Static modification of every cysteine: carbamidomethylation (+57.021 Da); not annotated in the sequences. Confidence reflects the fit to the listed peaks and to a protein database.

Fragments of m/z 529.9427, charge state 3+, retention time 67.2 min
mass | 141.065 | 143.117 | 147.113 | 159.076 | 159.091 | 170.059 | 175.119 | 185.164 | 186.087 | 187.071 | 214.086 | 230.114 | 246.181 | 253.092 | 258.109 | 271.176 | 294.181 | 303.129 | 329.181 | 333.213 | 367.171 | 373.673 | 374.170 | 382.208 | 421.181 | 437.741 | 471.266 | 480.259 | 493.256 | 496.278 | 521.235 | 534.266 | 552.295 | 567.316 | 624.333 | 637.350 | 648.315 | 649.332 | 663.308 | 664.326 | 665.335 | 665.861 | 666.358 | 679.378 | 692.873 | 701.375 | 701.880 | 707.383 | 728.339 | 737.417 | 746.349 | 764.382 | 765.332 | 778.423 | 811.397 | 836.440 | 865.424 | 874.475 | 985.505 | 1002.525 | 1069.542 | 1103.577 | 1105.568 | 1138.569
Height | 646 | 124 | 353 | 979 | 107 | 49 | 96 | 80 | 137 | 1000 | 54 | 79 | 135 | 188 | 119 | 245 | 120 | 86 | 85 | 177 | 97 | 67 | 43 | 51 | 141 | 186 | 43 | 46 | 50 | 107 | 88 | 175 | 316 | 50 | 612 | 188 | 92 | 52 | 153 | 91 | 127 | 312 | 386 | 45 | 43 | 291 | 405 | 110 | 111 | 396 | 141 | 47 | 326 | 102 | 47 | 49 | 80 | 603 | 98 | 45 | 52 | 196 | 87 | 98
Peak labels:
147.113,y1
246.181,y2
333.213,y3
496.278,y4
567.316,y5
624.333,y6
737.417,y7
874.475,y8
437.741,y8(2+)
1002.525,y9
1103.577,y10
552.295,y10(2+)
637.350,y12(2+)
665.861,y13(2+)
701.375,y14(2+)
187.071,b2
258.109,b3
985.505,y9-17
493.256,y9-17(2+)
692.873,y14-17(2+)
663.308,b14-17(2+)
159.076,a2
230.114,a3
186.087,int. AGG
329.181,int. GGIT
367.171,int. TQH
480.259,int. ITQH
666.358,y13(2+)+i
701.880,y14(2+)+i
Best candidate: GEAGGITQHIGAYSVK, 0.99
Mods: none
Theoretical neutral mass: 1586.8053 Da
Intensity explained: 65%
Cleavages seen: 13 of 15
Order taken from the database: G1-E2, G5-I6

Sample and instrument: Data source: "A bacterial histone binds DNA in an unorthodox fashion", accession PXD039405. Recorded for this sample: organism: Bdellovibrio bacteriovorus; material: cells; extract: whole cell extract; method: Q Exactive, HCD, 120 min gradient. Digested with trypsin. Fragmentation type: HCD.